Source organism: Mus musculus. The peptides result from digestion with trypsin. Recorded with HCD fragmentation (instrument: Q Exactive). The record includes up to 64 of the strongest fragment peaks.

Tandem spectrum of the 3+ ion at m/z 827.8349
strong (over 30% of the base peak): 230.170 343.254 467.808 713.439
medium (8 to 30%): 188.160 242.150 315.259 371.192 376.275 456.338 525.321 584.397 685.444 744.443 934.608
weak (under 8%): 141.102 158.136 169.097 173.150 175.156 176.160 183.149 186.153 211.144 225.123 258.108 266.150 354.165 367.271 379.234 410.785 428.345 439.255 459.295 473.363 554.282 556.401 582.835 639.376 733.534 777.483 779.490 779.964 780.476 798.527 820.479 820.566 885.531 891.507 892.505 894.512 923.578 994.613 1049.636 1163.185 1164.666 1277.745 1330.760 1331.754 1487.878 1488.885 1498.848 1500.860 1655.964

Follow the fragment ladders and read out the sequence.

A neutral mass of 2480.483 Da follows from the precursor at m/z 827.8349 with charge 3+.

y-ion ladder, read starting at the C-terminus, from H2O plus a proton (19.018):
y1 376.275: +357.257 = K(+229.16)
y2 733.534: +357.259 = K(+229.16)
y3 820.566: +87.032 = S
y4 934.608: +114.042 = N
y5 1049.636: +115.028 = D
y6 1164.666: +115.030 = D
y7 1277.745: +113.079 = L/I
y9 1487.878: +210.133 = maybe L/I + P; order not shown
y11 1655.964: +168.086 = maybe A + P; order not shown
Subtract the last y ion from the whole peptide (MH+): 825.53 = residues left unassigned

b fragments, read from the N-terminus, starting with one proton (1.007):
b1 343.254: +342.247 = L/I with the terminal +229.16
b2 456.338: +113.084 = L/I
b3 584.397: +128.059 = Q
b4 713.439: +129.042 = E
b6 923.578: +210.139 = maybe L/I + P; order not shown
b7 994.613: +71.035 = A

The complement of y 1655.964 lies 113.09 from b 713.439: L/I
The complement of y 1655.964 lies 97.04 from b 923.578: P

The steps fix [TMT6plex]-LLQELPA[210.133 Da]LDDNSK[TMT6plex]K[TMT6plex], where a mass stands for residues that they leave open. Leu and Ile weigh the same, so both are written L.

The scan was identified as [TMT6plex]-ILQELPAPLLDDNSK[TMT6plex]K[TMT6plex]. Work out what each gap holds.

- PL: calculated 210.137, observed 210.133
The peptide's calculated mass is 2480.482 Da.

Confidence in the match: firm
Fragment ions: cleaved tag (230.170); b4 (713.439); b1 (343.254); y4++ (467.808); a1 (315.259); b3 (584.397); b2 (456.338); y5++ (525.321); y9++ (744.443); y1 (376.275); a4 (685.444); y4 (934.608); int. LQE (371.192); int. LQ (242.150); int. LP-CO (183.149); b7 (994.613); int. LP (211.144); y6 (1164.666); int. PA (169.097); y5 (1049.636); y9 M+1 (1488.885); int. PLLD (439.255); y7++ (639.376); y9 (1487.878); int. QE (258.108); a3 (556.401); y3++ (410.785); y4-NH3++ (459.295); y3 (820.566); y7 (1277.745); int. PA-CO (141.102); b6 (923.578); y6++ (582.835); y10++ (779.964); int. PLLDD (554.282); int. LPAP (379.234); y11 (1655.964); y2 (733.534); int. PAP (266.150); a2 (428.345); y2++ (367.271)